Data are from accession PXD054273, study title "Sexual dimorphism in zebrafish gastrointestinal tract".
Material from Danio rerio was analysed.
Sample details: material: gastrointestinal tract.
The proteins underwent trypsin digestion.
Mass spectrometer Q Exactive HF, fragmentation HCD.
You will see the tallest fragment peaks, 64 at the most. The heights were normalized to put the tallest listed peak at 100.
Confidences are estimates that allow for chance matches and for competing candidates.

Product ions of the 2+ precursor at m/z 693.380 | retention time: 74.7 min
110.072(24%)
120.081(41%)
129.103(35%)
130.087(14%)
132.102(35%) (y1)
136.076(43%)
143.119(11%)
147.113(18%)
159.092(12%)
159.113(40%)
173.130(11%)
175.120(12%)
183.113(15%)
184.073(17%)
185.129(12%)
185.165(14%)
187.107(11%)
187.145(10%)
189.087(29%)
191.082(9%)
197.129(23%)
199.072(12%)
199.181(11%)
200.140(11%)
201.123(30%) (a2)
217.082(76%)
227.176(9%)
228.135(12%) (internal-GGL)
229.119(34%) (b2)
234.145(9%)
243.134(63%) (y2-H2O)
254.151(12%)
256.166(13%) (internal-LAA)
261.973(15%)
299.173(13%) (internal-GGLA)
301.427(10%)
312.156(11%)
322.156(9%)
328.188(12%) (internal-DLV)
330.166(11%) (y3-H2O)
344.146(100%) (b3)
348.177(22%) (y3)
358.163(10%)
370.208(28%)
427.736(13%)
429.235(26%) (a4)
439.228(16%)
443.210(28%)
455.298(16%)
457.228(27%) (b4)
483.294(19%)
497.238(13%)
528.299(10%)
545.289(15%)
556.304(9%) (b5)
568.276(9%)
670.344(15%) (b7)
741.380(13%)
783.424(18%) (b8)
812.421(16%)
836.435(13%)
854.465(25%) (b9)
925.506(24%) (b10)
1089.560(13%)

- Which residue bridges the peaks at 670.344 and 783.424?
  The gap comes to 113.080. The residue that fits is leucine or isoleucine (L/I), residue mass 113.084.

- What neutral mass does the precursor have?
  M = (m/z − 1.00728) × 2 = 1384.745 Da.

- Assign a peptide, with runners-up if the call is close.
  IDDLVGGLAALSEL
Confidence: near certain, 99%

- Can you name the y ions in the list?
  y1 and y3.

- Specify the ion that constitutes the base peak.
  The signal at m/z 344.146 is annotated b3: the first 3 residues (IDD), charge 1+.